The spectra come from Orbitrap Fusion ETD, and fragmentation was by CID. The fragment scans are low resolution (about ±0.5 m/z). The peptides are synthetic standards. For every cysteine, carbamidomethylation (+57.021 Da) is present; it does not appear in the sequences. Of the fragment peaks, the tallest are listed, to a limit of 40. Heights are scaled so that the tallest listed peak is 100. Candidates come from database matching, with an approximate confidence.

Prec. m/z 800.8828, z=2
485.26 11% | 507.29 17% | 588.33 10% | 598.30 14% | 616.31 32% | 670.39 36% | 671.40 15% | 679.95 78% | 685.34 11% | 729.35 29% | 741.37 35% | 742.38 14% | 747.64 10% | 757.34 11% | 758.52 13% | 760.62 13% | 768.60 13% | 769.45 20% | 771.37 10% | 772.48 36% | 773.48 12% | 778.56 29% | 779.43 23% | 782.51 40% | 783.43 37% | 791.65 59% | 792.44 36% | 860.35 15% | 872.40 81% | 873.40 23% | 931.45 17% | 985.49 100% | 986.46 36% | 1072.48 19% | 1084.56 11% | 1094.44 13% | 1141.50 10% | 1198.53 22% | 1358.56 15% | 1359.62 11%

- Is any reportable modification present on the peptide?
  No modification to report.

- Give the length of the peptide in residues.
  14 residues long.

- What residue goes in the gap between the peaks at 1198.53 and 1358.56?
  Peak-to-peak difference 160.03; matches cysteine (C) with carbamidomethylation, residue mass 160.03.

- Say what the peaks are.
  507.29	y4+
588.33	a6+
598.30	b6-H2O+
616.31	b6+
670.39	y5+
671.40	y5+ isotope
679.95	y12++
729.35	b7+
741.37	y6+
742.38	y6+ isotope
791.65	p-H2O++
860.35	b8+
872.40	y7+
873.40	y7+ isotope
931.45	b9+
985.49	y8+
986.46	y8+ isotope
1084.56	y9+
1094.44	b10+
1141.50	y10+
1198.53	y11+
1358.56	y12+
1359.62	y12+ isotope

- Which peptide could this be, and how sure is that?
  LECGGVIMAYCSLK
Chance of being right: 99%
Alternatives: nothing close

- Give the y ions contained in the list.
  y4, y5, y6, y7, y8, y9, y10, y11 and y12.